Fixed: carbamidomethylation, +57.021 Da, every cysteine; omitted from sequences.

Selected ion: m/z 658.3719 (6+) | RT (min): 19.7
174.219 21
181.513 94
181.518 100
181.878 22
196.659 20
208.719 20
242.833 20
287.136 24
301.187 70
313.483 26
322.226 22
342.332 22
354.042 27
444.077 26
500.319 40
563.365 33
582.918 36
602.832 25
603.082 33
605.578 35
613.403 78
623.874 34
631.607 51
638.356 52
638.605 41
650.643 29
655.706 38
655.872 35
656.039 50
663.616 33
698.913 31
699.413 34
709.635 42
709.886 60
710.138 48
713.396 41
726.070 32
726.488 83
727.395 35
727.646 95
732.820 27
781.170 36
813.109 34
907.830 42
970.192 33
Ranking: {"IRPPVPAKEEKPTMGLTSNKNFITANAVDVILAKPGK": 0.60}
Measured neutral mass: 3944.188 Da
What each peak is:
ion	m/z
y7+++	242.833
int. TAN	287.136
y3	301.187
y5	500.319
b5	563.365
y6	613.403
y14++	698.913
y14++ M+1	699.413
y7	726.488
b25+++	907.830

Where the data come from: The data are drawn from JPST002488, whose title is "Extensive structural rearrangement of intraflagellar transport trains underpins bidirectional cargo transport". The sample was taken from Chlamydomonas reinhardtii. The sample: strain: CC-4422 (dhc1b-3, mt+); genotype: dhc1b-3 temperature-sensitive dynein-2 heavy chain mutant; material: cilia; treatment: 34 °C for 10 hours, in situ DSSO cross-linking; medium: Tris-acetate-phosphate (TAP); extract: DSSO cross-linked peptides, size exclusion chromatography fraction; fraction: SEC B2. Enzymatic digestion was performed using trypsin. Spectra were acquired on Orbitrap Eclipse.